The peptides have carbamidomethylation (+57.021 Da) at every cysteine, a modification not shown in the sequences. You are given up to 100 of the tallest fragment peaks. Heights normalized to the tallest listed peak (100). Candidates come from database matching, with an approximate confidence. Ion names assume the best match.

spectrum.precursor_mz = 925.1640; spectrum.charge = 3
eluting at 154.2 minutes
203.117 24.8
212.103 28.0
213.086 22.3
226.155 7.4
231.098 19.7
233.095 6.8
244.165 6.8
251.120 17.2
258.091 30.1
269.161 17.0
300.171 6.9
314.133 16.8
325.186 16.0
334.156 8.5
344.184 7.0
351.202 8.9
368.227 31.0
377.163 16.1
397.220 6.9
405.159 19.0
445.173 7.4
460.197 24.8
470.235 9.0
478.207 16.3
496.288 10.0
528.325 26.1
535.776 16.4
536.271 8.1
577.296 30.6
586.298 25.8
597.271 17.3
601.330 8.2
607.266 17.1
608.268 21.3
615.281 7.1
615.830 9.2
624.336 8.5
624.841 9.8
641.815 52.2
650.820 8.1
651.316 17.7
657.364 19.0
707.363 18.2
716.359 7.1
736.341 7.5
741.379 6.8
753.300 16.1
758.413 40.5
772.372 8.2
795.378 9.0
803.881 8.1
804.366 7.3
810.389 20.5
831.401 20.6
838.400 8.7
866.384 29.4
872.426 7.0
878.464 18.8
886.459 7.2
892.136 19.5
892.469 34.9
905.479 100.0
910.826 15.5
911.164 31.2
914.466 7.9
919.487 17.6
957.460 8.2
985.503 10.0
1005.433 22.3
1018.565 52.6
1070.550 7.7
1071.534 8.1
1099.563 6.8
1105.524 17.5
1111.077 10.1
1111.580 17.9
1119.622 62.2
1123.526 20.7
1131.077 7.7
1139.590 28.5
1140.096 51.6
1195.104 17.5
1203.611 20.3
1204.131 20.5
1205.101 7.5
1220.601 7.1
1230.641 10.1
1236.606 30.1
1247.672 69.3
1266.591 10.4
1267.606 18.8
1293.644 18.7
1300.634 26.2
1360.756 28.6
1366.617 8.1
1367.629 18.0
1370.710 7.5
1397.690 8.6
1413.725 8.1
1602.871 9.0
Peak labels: y2 = 244.165, y4 = 528.325, y5 = 657.364, y6 = 758.413, y7 = 905.479, y8 = 1018.565, y9 = 1119.622, y10 = 1247.672, y10^2 = 624.336, y11 = 1360.756, y13 = 1602.871, y18^2 = 1111.077, y19^2 = 1139.590, y20^2 = 1203.611, b3 = 368.227, b4 = 496.288, b7 = 810.389, b8 = 957.460, b9 = 1070.550, b9^2 = 535.776, b10^2 = 586.298, b11 = 1300.634, b11^2 = 650.820, b12 = 1413.725, b12^2 = 707.363, b15^2 = 878.464, y2-H2O = 226.155, y6-NH3 = 741.379, y10-NH3 = 1230.641, y10-NH3^2 = 615.830, y19-NH3^2 = 1131.077, y20-NH3^2 = 1195.104, b3-NH3 = 351.202, b8-H2O^2 = 470.235, b10-H2O^2 = 577.296, b11-H2O^2 = 641.815, precursor-NH3^3 = 919.487, internal TE-H2O = 213.086, internal TE = 231.098, internal PC = 258.091, internal LTE = 344.184, internal PCF = 405.159, y10^2+i = 624.841, y18^2+i = 1111.580, y19^2+i = 1140.096
Proposed sequence: (carb)-VPKQGPCFLTELIQTIFTEQRPK
Estimated probability: 90%
Modified residues: carbamylation on the N-terminus; Formula: C125H201N33O36S; Monoisotopic mass: 2772.4633 Da; Mass error: +2.5 ppm; Taxon: Nematostella vectensis; Observed mass: 2772.470 Da; Residues the ladder does not order: V1-K3, P6-C7, Q20-R21, P22-K23

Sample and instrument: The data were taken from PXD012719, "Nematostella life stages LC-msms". The sample was obtained from Nematostella vectensis. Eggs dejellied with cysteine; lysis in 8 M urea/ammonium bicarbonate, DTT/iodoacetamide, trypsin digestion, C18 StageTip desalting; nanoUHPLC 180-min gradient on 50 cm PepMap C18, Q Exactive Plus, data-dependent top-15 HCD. Digestion enzyme: trypsin. Which fragmentation method? HCD.